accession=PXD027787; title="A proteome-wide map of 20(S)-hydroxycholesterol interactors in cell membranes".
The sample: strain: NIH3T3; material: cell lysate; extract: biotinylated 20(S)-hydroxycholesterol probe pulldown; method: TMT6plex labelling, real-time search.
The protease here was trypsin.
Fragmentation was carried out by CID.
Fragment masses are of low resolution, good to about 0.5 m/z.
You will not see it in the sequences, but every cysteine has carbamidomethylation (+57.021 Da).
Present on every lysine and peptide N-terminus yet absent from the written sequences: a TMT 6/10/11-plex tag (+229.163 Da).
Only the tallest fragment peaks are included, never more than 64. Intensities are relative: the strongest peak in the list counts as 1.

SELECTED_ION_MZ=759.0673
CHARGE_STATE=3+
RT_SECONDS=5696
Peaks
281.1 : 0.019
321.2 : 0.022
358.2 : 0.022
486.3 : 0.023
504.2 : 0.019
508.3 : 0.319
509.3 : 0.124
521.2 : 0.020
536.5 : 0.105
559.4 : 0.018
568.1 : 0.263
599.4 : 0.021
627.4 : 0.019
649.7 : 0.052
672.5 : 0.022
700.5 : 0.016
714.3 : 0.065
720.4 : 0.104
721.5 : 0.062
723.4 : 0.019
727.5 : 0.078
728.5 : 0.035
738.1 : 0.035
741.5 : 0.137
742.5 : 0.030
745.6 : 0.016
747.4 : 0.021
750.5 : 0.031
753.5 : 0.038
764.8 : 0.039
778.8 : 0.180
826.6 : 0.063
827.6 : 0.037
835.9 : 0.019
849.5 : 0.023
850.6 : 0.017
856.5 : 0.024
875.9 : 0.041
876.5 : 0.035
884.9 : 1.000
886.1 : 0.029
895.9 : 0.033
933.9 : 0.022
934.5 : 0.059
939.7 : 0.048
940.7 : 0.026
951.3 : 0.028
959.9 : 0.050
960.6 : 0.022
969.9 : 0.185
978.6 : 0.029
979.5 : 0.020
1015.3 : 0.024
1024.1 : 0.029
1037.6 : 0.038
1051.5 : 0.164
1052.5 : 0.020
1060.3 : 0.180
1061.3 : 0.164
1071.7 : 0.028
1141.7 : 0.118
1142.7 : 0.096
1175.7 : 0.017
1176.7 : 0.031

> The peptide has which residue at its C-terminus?
Residue: arginine (R).

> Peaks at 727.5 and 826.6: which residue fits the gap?
The interval measures 99.1 and matches valine (V), residue mass 99.1.

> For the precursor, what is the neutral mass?
Multiplying (m/z − 1.00728) by 3 gives a neutral mass of 2274.180 Da.

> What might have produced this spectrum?
QQLQVISDREEPDVAYR [confident]

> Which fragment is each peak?
508.3 -> y4 | 720.4 -> y6 | 849.5 -> y7 | 978.6 -> y8 | 568.1 -> y9^2+ | 358.2 -> b1 | 486.3 -> b2 | 599.4 -> b3 | 727.5 -> b4 | 826.6 -> b5 | 939.7 -> b6 | 1141.7 -> b8 | 778.8 -> b11^2+ | 884.9 -> b13^2+ | 969.9 -> b15^2+ | 1051.5 -> b16^2+ | 321.2 -> y2-17 | 509.3 -> y4 M+1 | 721.5 -> y6 M+1 | 728.5 -> b4 M+1 | 827.6 -> b5 M+1 | 940.7 -> b6 M+1 | 979.5 -> y8 M+1 | 1142.7 -> b8 M+1

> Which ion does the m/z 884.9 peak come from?
m/z 884.9, ion b13^2+, the first 13 residues (QQLQVISDREEPD), charge 2+.

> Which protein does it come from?
Chondroitin sulfate proteoglycan 4 (Cspg4, Q8VHY0), residues 1969 to 1985.

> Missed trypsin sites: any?
Yes, 1: after R9.

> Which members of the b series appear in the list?
b1, b2, b3, b4, b5, b6, b8, b11, b13, b15 and b16.